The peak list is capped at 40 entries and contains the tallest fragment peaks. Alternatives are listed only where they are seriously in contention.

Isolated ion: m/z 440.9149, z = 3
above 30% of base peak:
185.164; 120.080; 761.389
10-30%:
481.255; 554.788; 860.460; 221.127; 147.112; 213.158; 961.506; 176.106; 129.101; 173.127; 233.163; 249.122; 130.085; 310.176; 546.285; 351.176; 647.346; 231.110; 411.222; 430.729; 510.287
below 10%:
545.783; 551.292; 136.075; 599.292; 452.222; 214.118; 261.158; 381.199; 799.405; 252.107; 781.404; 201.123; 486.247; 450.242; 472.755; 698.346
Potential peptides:
1. VLFTVNHVTYK, 0.99
Monoisotopic mass: 1319.7238 Da; Error: -0.7 ppm; Share of listed intensity explained: 91%; Bonds covered: 9 of 10; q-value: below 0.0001
Interpreted peaks: 120.080: immonium F, 129.101: y1-H2O, 130.085: y1-NH3, 136.075: immonium Y, 147.112: y1, 173.127: int(TV-CO), 185.164: a2, 201.123: int(TV), 213.158: b2, 214.118: int(VN), 221.127: int(FT-CO), 231.110: int(FT-H2O), 233.163: int(LF-CO), 249.122: int(FT), 252.107: int(NH), 261.158: int(LF), 310.176: y2, 351.176: int(VNH), 381.199: y6++, 411.222: y3, 430.729: y7++, 450.242: int(VNHV), 452.222: int(TVNH), 481.255: y8++, 510.287: y4, 545.783: y9-H2O++, 546.285: y9-H2O++ M+1, 554.788: y9++, 647.346: y5, 761.389: y6, 860.460: y7, 961.506: y8

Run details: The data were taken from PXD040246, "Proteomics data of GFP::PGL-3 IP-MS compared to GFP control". Species of origin: Caenorhabditis elegans. Conditions of this sample: material: embryos; treatment: heat stress (26 °C); extract: GFP-Trap immunoprecipitation. Proteolysis was carried out with trypsin. The mass spectrometer used was Orbitrap Exploris 480, with HCD as the fragmentation method.